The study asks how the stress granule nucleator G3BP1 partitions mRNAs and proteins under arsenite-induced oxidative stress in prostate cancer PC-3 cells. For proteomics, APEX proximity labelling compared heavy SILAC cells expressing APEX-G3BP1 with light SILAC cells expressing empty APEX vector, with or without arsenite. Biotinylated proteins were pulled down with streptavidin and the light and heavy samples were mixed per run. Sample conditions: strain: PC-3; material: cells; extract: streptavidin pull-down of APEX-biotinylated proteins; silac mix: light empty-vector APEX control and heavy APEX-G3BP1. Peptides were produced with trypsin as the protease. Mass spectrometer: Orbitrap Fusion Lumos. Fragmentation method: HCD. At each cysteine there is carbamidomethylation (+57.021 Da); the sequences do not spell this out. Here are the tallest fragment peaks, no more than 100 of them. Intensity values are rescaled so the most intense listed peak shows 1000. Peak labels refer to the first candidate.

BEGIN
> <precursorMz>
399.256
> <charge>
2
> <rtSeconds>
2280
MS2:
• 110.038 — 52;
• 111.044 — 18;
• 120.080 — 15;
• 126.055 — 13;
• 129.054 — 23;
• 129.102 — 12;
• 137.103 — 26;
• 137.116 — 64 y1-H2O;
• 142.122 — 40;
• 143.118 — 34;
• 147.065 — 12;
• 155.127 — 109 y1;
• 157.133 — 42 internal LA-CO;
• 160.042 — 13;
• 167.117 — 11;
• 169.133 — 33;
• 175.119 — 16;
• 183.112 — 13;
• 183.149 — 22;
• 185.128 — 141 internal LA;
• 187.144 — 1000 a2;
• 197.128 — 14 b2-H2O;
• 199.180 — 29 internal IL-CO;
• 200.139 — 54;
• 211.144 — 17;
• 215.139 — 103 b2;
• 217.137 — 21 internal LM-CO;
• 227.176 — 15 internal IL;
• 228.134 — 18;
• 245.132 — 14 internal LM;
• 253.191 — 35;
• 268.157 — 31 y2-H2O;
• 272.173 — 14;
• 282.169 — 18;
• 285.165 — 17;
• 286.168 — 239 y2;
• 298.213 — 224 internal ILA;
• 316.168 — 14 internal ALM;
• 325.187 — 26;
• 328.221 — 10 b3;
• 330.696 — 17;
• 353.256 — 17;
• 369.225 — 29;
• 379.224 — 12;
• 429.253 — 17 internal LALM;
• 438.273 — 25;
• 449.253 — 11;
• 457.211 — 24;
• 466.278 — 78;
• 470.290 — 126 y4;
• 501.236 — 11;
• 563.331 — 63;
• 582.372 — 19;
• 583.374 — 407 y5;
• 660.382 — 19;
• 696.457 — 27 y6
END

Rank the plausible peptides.
TILALMK[+8.0142] - high

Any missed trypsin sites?
None were missed.

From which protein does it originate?
Annexin A11 (ANXA11, P50995), residues 265 to 271.

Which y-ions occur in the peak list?
y1, y2, y4, y5 and y6.

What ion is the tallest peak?
For m/z 187.144, the assignment is a2: the first 2 residues (TI), charge 1+, minus CO.